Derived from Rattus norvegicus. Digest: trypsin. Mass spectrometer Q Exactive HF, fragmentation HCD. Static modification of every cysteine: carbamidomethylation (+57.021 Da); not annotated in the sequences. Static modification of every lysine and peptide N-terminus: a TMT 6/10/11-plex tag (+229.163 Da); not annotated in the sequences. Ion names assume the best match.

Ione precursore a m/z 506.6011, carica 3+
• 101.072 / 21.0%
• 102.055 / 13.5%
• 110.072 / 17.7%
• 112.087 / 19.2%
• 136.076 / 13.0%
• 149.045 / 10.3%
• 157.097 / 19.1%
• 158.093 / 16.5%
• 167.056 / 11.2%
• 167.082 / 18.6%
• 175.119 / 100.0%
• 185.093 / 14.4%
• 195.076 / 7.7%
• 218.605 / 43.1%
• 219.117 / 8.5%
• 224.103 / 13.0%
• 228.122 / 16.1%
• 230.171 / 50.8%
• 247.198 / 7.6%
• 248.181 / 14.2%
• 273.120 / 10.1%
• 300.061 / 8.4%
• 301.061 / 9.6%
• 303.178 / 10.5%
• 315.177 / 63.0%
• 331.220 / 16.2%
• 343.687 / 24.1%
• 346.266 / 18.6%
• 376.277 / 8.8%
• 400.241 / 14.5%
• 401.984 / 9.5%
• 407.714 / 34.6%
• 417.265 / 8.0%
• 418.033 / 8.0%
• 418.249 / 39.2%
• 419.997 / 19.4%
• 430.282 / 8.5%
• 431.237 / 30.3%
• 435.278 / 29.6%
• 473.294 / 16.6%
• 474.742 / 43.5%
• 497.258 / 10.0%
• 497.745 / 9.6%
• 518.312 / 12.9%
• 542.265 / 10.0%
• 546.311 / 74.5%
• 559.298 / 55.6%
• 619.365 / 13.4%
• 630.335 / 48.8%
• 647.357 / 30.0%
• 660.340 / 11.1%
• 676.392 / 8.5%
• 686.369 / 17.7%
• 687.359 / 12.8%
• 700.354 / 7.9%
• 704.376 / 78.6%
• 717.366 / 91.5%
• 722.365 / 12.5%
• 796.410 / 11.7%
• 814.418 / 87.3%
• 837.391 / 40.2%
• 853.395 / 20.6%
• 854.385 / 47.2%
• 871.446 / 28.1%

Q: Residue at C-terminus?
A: Arginine (R).

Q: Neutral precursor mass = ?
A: 1516.781 Da, obtained as 3 × (m/z − 1.00728).

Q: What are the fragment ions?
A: 175.12 [y1], 303.18 [y2], 431.24 [y3], 559.30 [y4], 630.34 [y5], 717.37 [y6], 814.42 [y7], 407.71 [y7^2], 871.45 [y8], 331.22 [b1], 418.25 [b2], 546.31 [b3], 647.36 [b4], 704.38 [b5], 158.09 [y1-NH3], 542.27 [y4-NH3], 796.41 [y7-H2O], 400.24 [b2-H2O], 686.37 [b5-H2O], 687.36 [b5-NH3], 518.31 [a3], 619.37 [a4], 157.10 [internal PS-CO], 167.08 [internal PS-H2O], 185.09 [internal PS], 101.07 [Imm-Q], 112.09 [Imm-R-NH3], 230.17 [whole tag]

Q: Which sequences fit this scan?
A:
- TSQTGPSAQQQR [0.99]

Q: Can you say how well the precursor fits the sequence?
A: The calculated value is m/z 506.6005, and the resulting error is +1.2 ppm.

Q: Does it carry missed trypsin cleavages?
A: No.